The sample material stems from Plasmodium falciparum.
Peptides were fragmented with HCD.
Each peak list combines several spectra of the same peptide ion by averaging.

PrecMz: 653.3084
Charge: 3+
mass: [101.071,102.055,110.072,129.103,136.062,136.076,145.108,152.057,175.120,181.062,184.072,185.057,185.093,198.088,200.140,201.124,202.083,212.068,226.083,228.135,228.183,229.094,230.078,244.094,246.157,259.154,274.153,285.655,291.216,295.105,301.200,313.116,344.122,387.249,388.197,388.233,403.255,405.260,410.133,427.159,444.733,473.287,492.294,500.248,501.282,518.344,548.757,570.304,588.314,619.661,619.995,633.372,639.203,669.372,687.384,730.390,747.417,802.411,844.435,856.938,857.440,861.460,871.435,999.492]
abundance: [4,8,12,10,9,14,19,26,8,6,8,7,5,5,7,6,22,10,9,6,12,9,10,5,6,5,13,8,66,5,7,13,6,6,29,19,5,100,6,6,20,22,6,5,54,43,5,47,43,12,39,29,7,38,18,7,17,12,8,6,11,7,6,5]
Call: (+144.10)-ENISVDS(+79.97)QNNDINK(+144.10) (99%)
Mods: an iTRAQ 4-plex tag on the N-terminus, phosphorylation on S7 and an iTRAQ 4-plex tag on K14 | Chemical formula: C71[13C]6H129N22[15N]2O33P | Calculated mass: 1956.9033 Da | Matched intensity: 69% | Cleavages seen: 12 of 13
Ions assigned:
101.07  immonium Q
102.06  immonium E
145.11  whole tag
200.14  int NI-CO
201.12  int IS
202.08  int ND-CO
228.14  int NI
229.09  int NN
230.08  int ND
246.16  a1
274.15  b1
291.22  y1
344.12  int NND
387.25  y2-H2O
388.20  b2
388.23  y2-NH3
405.26  y2
473.29  a3
501.28  b3
518.34  y3
570.30  b4-H2O
588.31  b4
633.37  y4
669.37  b5-H2O
687.38  b5
730.39  y5-NH3
747.42  y5
802.41  b6
844.44  y6-NH3
861.46  y6
871.44  b7-H3PO4
999.49  b8-H3PO4